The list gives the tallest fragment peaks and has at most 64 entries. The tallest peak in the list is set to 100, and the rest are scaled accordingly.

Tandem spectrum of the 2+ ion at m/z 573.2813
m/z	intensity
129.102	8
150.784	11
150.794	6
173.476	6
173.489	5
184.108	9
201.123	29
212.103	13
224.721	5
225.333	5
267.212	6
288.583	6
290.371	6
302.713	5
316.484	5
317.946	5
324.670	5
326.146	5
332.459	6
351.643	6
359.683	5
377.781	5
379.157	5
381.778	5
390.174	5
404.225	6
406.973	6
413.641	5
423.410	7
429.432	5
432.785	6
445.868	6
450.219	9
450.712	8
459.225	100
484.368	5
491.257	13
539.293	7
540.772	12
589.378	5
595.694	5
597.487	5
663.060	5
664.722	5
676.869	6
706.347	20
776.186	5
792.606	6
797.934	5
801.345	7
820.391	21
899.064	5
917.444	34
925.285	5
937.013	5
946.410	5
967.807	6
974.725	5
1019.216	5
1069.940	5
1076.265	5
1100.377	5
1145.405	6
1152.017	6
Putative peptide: EVPNNTSAASR (very strong)
Precursor mass error: +0.7 ppm; Explained intensity: 47%; Cleavages seen: 5 of 10; Protein: Uncharacterized protein (CHLRE_16g657350v5, A8J8I4); Protein positions: 285-295; Measured neutral mass: 1144.548 Da; Order taken from the database: E1-V2, N5-T6, A8-R11
Fragment annotation: 184.108 = PN-CO internal | 201.123 = a2 | 212.103 = PN internal | 326.146 = PNN internal | 404.225 = y4 | 450.219 = y9-H2O^2+ | 450.712 = y9-NH3^2+ | 459.225 = y9^2+ | 491.257 = y5 | 706.347 = y7 | 820.391 = y8 | 917.444 = y9

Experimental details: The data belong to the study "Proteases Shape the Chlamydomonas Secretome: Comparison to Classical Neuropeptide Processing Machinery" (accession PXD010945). Species of origin: Chlamydomonas reinhardtii. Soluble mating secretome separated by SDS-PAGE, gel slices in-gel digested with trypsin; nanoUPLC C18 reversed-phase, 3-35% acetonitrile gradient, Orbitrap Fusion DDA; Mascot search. Experimental condition: material: soluble secretome of mating gametes; extract: SDS-PAGE gel slice, tryptic digest. Protein cleavage by trypsin. The mass spectrometer used for acquisition was Orbitrap Fusion.